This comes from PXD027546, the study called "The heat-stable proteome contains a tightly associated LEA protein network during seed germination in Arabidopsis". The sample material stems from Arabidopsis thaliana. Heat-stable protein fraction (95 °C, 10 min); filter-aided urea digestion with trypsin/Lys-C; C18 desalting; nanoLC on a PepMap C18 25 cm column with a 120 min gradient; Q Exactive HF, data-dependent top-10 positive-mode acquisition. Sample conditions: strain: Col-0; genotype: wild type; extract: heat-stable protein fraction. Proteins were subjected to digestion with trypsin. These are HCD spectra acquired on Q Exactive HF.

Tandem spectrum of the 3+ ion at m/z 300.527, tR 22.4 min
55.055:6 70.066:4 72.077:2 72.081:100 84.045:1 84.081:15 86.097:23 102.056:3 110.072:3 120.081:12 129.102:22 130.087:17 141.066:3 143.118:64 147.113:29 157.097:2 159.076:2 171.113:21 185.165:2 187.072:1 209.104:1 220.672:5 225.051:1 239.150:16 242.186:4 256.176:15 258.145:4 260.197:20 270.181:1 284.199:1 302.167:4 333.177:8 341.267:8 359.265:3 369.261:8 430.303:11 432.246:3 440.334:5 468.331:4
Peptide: VRIVVGEK
ID confidence: 0.99
PTMs: none; Chemical formula: C40H74N12O11; Calculated monoisotopic mass: 898.5600 Da; Bond coverage: 5 of 7; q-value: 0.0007; Neutral mass: 898.559 Da; Residues the ladder does not order: V1-R2, G6-E7
Fragment annotation:
147.113: y1
333.177: y3
432.246: y4
256.176: b2
369.261: b3
468.331: b4
129.102: y1-H2O
130.087: y1-NH3
258.145: y2-H2O
239.150: b2-NH3
120.081: b2-NH3++
341.267: a3
440.334: a4
157.097: int. VG
159.076: int. GE-CO
187.072: int. GE
72.081: imm V
84.045: imm E-H2O
84.081: imm K-NH3
86.097: imm L/I
102.056: imm E